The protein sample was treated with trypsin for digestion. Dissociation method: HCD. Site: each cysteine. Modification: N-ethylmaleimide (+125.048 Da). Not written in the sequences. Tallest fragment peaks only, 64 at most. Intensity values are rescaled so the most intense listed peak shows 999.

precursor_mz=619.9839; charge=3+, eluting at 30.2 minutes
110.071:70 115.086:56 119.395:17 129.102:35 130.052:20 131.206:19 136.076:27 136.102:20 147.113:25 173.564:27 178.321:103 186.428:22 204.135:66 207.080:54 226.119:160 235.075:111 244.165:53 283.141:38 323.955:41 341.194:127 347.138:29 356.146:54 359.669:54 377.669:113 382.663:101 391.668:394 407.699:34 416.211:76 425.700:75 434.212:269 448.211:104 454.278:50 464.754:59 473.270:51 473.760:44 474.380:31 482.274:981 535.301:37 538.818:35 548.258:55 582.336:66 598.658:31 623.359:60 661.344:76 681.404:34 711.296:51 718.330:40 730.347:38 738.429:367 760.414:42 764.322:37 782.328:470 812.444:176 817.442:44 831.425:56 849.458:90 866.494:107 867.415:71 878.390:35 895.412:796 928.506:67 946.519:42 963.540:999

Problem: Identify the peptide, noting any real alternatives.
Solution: M(ox)SPQHNALPQGVQIHGK (confidence 0.99)

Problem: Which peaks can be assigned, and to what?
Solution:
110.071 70 Imm-H
115.086 56 ?
119.395 17 ?
129.102 35 y1-18
130.052 20 ?
131.206 19 ?
136.076 27 ?
136.102 20 ?
147.113 25 y1
173.564 27 ?
178.321 103 ?
186.428 22 ?
204.135 66 y2
207.080 54 a2
226.119 160 internal PQ
235.075 111 b2
244.165 53 ?
283.141 38 internal PQG
323.955 41 ?
341.194 127 y3
347.138 29 ?
356.146 54 b6(2+)
359.669 54 ?
377.669 113 ?
382.663 101 b7-18(2+)
391.668 394 b7(2+)
407.699 34 ?
416.211 76 ?
425.700 75 ?
434.212 269 ?
448.211 104 b8(2+)
454.278 50 y4
464.754 59 ?
473.270 51 ?
473.760 44 y9-17(2+)
474.380 31 ?
482.274 981 y9(2+)
535.301 37 ?
538.818 35 y10(2+)
548.258 55 internal PQHNA
582.336 66 y5
598.658 31 precursor-64(3+)
623.359 60 ?
661.344 76 internal PQHNAL
681.404 34 y6
711.296 51 b6
718.330 40 b7-64
730.347 38 ?
738.429 367 y7
760.414 42 ?
764.322 37 b7-18
782.328 470 b7
812.444 176 y15(2+)
817.442 44 ?
831.425 56 ?
849.458 90 y8-17
866.494 107 y8
867.415 71 a8
878.390 35 b8-17
895.412 796 b8
928.506 67 ?
946.519 42 y9-17
963.540 999 y9

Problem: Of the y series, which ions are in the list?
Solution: y1, y2, y3, y4, y5, y6, y7, y8, y9, y10 and y15.

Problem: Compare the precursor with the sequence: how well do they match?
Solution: Calc. m/z 619.9845, error -0.9 ppm.